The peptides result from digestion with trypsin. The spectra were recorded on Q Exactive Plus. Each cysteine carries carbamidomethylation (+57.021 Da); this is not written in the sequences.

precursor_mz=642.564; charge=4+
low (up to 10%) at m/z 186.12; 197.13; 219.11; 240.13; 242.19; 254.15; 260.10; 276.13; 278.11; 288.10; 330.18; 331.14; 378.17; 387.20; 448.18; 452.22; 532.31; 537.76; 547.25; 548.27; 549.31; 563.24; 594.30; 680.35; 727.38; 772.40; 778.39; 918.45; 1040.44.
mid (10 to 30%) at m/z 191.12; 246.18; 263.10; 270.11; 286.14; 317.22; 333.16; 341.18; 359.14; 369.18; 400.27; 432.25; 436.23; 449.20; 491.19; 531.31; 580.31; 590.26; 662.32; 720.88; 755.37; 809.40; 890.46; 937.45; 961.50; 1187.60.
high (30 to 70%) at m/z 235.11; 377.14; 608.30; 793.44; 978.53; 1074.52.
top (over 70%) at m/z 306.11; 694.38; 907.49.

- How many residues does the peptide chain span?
  Residues: 23.

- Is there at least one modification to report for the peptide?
  Yes, the peptide carries cyclisation to pyroglutamate on the N-terminus.

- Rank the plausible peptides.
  {"[-17.0265]-QKPDGVFQEDGPVIHQEMIGGFR": "almost certain"}

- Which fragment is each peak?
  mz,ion
436.23,y4
549.31,y5
680.35,y6
809.40,y7
937.45,y8
1074.52,y9
537.76,y9++
1187.60,y10
594.30,y10++
720.88,y13++
778.39,y14++
240.13,b2
452.22,b4
608.30,b6
755.37,b7
580.31,a6
727.38,a7
254.15,internal GPV
270.11,internal PDG
341.18,internal KPD
369.18,internal PDGV

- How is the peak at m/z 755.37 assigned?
  The m/z 755.37 peak is b7, meaning the first 7 residues (QKPDGVF), charge 1+.

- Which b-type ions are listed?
  b2, b4, b6 and b7.

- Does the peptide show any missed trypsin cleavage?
  It has none.